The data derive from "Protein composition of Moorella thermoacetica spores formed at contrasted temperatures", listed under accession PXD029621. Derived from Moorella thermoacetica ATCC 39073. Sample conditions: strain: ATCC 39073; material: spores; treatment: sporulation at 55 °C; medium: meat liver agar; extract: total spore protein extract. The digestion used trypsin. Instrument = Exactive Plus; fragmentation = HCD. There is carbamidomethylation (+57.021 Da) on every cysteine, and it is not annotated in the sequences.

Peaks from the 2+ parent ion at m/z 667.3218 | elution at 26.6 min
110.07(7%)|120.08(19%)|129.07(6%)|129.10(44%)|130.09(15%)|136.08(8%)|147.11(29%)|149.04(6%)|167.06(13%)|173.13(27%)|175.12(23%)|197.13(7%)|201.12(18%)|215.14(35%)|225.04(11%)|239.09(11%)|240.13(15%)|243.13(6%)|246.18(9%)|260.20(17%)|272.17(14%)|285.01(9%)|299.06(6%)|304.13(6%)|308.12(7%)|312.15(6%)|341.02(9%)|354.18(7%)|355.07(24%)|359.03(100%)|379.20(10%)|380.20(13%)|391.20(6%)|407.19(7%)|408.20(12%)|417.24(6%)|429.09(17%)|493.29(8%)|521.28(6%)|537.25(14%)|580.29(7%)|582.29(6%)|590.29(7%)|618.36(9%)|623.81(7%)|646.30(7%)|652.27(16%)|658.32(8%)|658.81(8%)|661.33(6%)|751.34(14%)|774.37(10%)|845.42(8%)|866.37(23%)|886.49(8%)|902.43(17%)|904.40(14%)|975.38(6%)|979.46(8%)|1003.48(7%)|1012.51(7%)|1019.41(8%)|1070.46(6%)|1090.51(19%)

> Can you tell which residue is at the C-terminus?
Lysine, K.

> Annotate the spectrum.
110.07	immonium H
120.08	immonium F
129.10	y1-18
130.09	y1-17
147.11	y1
246.18	y2
304.13	b3-18
580.29	y10^2
623.81	y11^2
658.32	prec-18^2
658.81	prec-17^2
975.38	b9
1012.51	y9
1070.46	b10-18

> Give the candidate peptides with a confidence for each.
SSFNDHEGTLVK, 99%

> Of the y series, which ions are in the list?
y1, y2, y9, y10 and y11.